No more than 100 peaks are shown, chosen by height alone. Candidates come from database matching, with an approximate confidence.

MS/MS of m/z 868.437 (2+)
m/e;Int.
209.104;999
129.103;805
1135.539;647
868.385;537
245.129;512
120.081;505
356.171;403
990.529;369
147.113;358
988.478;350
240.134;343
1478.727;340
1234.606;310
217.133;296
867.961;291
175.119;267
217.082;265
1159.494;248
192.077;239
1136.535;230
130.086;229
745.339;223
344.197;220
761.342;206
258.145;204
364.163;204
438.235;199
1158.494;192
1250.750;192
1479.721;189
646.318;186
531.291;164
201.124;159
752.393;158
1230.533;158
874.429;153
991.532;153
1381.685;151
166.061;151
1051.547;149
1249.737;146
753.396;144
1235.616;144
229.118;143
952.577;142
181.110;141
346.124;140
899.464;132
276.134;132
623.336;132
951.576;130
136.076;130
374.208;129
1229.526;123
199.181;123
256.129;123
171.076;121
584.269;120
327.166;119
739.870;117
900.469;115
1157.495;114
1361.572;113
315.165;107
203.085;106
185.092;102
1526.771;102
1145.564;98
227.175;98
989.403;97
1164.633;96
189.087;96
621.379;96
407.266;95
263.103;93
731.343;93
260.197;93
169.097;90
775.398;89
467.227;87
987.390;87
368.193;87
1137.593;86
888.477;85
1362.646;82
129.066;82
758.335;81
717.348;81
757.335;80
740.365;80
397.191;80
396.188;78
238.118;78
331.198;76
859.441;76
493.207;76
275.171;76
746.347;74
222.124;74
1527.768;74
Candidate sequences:
- EKPFVFNLDDENIR: 0.99
Modified residues: none | Molecular formula: C78H118N20O25 | Monoisotopic mass: 1734.8577 Da | Cleavages seen: 10 of 13 | From protein: Pleckstrin homology domain-containing family A member 2 (Plekha2, Q9ERS5) | Species: Mus musculus | Neutral mass: 1734.859 Da | Residues whose order the peaks leave open: E1-K2, E11-I13
Assignments:
1135.539 → y9
120.081 → Imm-F
988.478 → y8
240.134 → b2-H2O
1478.727 → y12
1234.606 → y10
175.119 → y1
1136.535 → y9 iso1
344.197 → internal PFV
761.342 → y6
258.145 → b2
1479.721 → y12 iso1
646.318 → y5
531.291 → y4
874.429 → y7
1381.685 → y11
1235.616 → y10 iso1
739.870 → y12²⁺
859.441 → p-H2O²⁺

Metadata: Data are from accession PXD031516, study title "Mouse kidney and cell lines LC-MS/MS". Organism of origin: Mus musculus. Tissue lysed, protein reduced/alkylated, digested (Trypsin/Lys-C on S-traps or LysN in urea), MCX/C18 cleanup; nanoLC C18 on Q Exactive Plus (top10 DDA) or EvoSep One with Orbitrap Fusion (DIA, 16 m/z windows). Conditions of this sample: genotype: wild type. Enzyme: trypsin. Fragmentation = HCD.